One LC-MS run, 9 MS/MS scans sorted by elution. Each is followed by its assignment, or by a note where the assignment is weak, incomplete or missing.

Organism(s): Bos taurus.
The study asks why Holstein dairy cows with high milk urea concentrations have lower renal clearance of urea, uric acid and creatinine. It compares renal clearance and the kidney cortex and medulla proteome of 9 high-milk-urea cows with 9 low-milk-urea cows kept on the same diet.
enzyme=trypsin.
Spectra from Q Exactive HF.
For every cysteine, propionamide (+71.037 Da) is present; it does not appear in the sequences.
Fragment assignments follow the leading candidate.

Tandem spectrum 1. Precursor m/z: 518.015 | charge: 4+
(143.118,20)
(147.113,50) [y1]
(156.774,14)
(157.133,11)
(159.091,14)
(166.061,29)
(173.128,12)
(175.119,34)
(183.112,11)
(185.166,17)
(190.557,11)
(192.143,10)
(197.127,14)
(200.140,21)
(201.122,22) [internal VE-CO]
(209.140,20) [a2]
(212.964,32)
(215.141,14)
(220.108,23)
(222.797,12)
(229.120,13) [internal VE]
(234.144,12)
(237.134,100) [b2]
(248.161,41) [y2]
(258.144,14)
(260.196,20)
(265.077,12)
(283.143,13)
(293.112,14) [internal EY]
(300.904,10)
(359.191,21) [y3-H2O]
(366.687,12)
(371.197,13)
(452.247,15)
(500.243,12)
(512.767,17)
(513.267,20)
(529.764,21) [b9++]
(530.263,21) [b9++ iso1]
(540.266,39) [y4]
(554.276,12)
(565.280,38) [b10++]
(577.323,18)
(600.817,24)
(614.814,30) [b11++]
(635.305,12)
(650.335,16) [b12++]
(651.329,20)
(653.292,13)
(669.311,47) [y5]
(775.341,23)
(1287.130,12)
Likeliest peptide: VHPNSVHICAVAVEYETK picked at isotope +2, probability 0.99
Modifications: only the fixed ones
Bonds covered: 9 of 17
Residues whose order the peaks leave open: V1-H2, P3-C9, Y15-E16

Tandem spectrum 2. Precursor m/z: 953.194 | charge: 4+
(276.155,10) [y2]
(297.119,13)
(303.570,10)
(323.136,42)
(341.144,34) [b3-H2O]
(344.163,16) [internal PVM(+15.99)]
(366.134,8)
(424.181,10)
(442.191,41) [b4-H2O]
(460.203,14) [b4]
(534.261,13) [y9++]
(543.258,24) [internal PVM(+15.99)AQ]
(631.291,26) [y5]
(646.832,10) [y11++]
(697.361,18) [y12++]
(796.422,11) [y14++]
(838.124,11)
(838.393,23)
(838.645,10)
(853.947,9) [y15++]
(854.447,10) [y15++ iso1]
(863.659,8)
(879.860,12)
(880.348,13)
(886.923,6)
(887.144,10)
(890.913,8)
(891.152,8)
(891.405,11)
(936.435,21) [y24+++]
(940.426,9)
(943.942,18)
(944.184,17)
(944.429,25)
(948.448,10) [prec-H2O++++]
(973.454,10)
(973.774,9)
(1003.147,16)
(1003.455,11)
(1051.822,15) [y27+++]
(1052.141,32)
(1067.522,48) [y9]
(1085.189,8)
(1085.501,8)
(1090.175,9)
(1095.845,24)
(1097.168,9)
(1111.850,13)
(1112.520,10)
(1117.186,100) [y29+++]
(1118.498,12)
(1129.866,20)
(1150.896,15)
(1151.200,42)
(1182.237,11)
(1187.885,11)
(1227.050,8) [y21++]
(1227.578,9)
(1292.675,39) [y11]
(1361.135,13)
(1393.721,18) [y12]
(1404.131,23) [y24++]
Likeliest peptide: ETQTPVM(+15.99)AQPKEDEEEEDDVVTPKPPIEPEEEK picked at isotope +1, probability 0.85
Modifications: oxidation on M7
Bonds covered: 11 of 32
Residues whose order the peaks leave open: E1-T4, P5-V6, M7-Q9, P10-E12, D13-D18, P23-K24, P25-E28, P29-E31, E32-K33

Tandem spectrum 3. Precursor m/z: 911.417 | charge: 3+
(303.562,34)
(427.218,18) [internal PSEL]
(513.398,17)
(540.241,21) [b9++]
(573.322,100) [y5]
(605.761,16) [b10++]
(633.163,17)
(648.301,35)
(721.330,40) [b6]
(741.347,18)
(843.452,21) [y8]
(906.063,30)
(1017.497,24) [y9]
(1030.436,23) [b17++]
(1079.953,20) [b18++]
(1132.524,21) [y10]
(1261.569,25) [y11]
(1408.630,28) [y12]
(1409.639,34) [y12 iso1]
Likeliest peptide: YRDSAQKDDMIFEDCGNVPSELK picked at isotope +1, probability 0.90
Modifications: only the fixed ones
Bonds covered: 10 of 22
Residues whose order the peaks leave open: Y1-Q6, K7-D9, G16-N17, P19-K23

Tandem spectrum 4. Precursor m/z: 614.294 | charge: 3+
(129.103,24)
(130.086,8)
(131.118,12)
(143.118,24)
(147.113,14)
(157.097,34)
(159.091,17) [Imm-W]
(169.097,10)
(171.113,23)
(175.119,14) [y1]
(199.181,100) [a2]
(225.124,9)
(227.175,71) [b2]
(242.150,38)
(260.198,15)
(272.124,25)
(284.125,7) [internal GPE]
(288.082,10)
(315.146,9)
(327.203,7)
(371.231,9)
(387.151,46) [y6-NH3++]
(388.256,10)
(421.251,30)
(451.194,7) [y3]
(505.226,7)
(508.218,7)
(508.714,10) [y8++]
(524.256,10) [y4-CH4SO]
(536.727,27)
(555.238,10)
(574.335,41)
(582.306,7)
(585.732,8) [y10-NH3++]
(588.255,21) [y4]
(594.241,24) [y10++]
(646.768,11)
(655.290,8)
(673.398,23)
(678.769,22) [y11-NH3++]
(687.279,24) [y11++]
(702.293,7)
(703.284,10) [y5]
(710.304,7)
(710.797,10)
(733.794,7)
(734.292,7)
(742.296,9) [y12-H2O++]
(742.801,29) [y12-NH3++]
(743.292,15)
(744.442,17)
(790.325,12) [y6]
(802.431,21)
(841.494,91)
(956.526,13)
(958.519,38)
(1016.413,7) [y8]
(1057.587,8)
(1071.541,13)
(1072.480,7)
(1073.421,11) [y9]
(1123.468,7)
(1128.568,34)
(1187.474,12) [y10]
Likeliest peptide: LIIQWNGPESN(+0.98)HM(+15.99)ER, probability 0.85; alternatively LIIQWN(+0.98)GPESNHM(+15.99)ER, probability 0.10
The site of the modification is ambiguous.
Modifications: deamidation on N11 and oxidation on M13
Bonds covered: 10 of 14
Residues whose order the peaks leave open: I3-Q4, P8-E9, M13-E14

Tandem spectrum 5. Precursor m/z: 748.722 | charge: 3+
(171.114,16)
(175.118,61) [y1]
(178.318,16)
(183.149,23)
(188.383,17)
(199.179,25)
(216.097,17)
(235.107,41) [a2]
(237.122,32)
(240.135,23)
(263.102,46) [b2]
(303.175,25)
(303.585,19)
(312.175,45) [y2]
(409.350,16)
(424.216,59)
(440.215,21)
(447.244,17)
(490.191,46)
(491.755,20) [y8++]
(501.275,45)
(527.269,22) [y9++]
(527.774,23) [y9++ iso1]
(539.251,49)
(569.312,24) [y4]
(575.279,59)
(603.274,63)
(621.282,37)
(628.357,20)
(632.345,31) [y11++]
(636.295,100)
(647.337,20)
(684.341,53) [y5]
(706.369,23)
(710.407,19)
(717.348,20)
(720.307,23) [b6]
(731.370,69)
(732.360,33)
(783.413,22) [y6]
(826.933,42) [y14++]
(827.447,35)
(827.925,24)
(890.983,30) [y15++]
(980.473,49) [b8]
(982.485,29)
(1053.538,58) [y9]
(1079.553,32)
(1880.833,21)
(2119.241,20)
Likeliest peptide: DFAEKELFPIAAQVDKEHR picked at isotope +1, probability 0.99
Modifications: none
Bonds covered: 12 of 18
Residues whose order the peaks leave open: D1-F2, A3-E4, L7-F8, P9-I10, A12-Q13, K16-E17

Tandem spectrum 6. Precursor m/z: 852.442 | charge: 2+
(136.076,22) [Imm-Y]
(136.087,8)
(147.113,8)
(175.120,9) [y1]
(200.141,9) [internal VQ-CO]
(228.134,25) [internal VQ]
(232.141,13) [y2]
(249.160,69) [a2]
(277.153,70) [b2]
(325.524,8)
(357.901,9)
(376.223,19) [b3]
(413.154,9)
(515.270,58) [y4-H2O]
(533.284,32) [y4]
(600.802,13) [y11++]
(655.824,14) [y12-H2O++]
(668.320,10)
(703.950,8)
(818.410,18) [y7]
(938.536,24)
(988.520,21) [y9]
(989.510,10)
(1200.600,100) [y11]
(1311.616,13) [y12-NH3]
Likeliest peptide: YIVQPDGLAVDW(+15.99)VGR, probability 0.75

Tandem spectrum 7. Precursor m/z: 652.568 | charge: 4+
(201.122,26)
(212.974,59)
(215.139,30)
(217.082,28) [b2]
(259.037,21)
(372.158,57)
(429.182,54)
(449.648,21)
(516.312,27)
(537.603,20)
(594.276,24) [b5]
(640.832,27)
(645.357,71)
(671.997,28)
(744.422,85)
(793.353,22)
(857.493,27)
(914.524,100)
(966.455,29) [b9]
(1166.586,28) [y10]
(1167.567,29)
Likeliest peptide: TDITYPAGFM(+15.99)DVISIDKTGENFR picked at isotope +1, probability 0.55

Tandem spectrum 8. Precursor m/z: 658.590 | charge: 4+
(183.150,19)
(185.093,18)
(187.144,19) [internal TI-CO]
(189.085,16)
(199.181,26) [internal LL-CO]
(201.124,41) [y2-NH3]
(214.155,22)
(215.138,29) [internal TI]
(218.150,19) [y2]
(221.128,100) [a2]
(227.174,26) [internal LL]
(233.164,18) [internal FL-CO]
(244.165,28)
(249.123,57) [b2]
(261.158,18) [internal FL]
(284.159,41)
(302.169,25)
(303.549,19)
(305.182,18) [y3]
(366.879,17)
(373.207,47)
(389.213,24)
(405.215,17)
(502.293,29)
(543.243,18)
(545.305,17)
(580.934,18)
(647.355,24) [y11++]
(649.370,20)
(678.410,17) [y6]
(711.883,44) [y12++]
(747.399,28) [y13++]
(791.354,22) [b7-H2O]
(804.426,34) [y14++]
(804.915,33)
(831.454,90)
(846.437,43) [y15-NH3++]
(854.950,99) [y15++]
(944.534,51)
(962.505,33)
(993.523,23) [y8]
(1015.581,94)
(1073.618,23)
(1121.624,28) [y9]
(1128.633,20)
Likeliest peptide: TFTTQETITNAETAKEWFLLSAK picked at isotope +1, probability 0.98
Modifications: none
Bonds covered: 11 of 22
Residues whose order the peaks leave open: T1-F2, T3-I8, T13-A14, E16-W17, F18-L20, A22-K23

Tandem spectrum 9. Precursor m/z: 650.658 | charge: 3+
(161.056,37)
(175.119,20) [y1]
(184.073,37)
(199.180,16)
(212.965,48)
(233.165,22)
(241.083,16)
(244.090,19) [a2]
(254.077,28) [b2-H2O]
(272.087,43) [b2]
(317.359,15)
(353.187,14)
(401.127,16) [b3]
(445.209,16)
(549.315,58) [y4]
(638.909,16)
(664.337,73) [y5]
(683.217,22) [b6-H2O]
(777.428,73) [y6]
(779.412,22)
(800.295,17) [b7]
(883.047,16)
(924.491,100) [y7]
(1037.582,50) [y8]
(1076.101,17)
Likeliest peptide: (+27.99)-DQEGQDVLLFIDNIFR, probability 0.85
Modifications: formylation on the N-terminus
Bonds covered: 9 of 15
Residues whose order the peaks leave open: D1-Q2, G4-V7, N13-F15